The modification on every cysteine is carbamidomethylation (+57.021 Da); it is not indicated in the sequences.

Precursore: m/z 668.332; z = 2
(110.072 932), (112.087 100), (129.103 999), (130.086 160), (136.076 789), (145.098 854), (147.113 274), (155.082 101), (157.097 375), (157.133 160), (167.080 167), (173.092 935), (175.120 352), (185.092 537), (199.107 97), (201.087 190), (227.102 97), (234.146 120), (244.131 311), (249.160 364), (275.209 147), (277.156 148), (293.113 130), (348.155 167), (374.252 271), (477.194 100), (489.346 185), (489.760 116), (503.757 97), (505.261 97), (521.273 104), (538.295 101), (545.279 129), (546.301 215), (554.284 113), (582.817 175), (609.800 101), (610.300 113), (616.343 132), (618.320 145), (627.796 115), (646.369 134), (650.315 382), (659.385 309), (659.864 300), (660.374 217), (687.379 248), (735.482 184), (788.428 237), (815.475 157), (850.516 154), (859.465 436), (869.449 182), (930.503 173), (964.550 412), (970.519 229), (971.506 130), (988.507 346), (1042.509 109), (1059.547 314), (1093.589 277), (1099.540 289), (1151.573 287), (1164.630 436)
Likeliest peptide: (+42.01)-AAYEAELGDARK, probability 70%; or another sequence or form, probability 30%
Observed mass: 1334.649 Da
Interpreted peaks: R-NH3 immonium at 112.09, y1-H2O at 129.10, y1-NH3 at 130.09, Y immonium at 136.08, y1 at 147.11, a2 at 157.10, b2-H2O at 167.08, b2 at 185.09, b3 at 348.16, y3 at 374.25, b4 at 477.19, y5 at 546.30, y6 at 659.39, y7 at 788.43, y8 at 859.47, y9 at 988.51, y10 at 1151.57

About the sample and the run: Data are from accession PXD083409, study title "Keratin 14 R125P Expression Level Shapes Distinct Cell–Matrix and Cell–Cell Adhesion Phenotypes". Species sampled: Homo sapiens. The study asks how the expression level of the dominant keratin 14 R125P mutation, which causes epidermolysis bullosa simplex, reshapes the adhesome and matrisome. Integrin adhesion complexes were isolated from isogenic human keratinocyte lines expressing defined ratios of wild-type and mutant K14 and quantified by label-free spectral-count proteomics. Protein cleavage by trypsin. The spectra were recorded on Q Exactive HF.